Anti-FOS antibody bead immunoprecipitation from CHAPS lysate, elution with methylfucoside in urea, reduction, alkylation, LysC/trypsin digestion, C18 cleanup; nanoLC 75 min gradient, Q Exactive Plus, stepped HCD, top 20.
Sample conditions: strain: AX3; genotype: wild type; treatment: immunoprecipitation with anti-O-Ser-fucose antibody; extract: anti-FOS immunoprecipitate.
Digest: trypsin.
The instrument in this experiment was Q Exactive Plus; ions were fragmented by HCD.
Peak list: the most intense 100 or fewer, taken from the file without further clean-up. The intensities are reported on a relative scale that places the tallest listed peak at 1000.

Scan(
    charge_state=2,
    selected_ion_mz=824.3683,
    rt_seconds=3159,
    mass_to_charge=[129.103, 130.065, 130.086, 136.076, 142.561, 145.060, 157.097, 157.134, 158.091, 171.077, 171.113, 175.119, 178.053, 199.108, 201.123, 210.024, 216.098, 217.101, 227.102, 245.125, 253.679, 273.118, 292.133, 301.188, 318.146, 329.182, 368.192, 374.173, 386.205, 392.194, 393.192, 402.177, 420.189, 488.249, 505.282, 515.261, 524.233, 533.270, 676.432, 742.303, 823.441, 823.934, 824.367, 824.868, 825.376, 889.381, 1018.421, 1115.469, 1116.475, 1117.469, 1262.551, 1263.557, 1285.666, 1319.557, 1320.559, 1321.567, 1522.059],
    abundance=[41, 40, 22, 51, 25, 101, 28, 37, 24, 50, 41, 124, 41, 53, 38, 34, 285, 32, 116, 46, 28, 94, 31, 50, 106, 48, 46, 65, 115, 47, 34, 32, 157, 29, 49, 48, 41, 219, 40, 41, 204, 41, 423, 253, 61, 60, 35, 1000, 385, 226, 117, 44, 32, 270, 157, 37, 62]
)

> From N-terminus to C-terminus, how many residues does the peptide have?
It has 15 residues.

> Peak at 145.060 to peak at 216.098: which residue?
The distance between the peaks is 71.038, which fits the residue mass of alanine (A), 71.037.

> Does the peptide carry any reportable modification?
No, none to report.

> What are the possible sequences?
SGAIGFPEFMSMMSR, confident

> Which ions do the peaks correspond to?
[(145.06, "b2"), (158.09, "y1-NH3"), (171.11, "int(IG)"), (175.12, "y1"), (199.11, "int(PE-CO)"), (216.10, "b3"), (217.10, "b3 M+1"), (227.10, "int(PE)"), (245.13, "y2-NH3"), (301.19, "a4"), (329.18, "b4"), (368.19, "b5-H2O"), (374.17, "int(FPE)"), (386.21, "b5"), (393.19, "y3"), (515.26, "b6-H2O"), (524.23, "y4"), (533.27, "b6"), (742.30, "y6"), (824.37, "precursor++"), (824.87, "precursor++ M+1"), (825.38, "precursor++ M+2"), (889.38, "y7"), (1018.42, "y8"), (1115.47, "y9"), (1116.48, "y9 M+1"), (1117.47, "y9 M+2"), (1262.55, "y10"), (1263.56, "y10 M+1"), (1319.56, "y11"), (1320.56, "y11 M+1"), (1321.57, "y11 M+2")]

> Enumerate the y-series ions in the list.
y1, y3, y4, y6, y7, y8, y9, y10 and y11.

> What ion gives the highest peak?
m/z 1115.469 is identified as y9, representing the last 9 residues (PEFMSMMSR), charge 1+.

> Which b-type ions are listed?
b2, b3, b4, b5 and b6.

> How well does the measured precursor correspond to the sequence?
Calc. m/z 824.3700, error -2.1 ppm.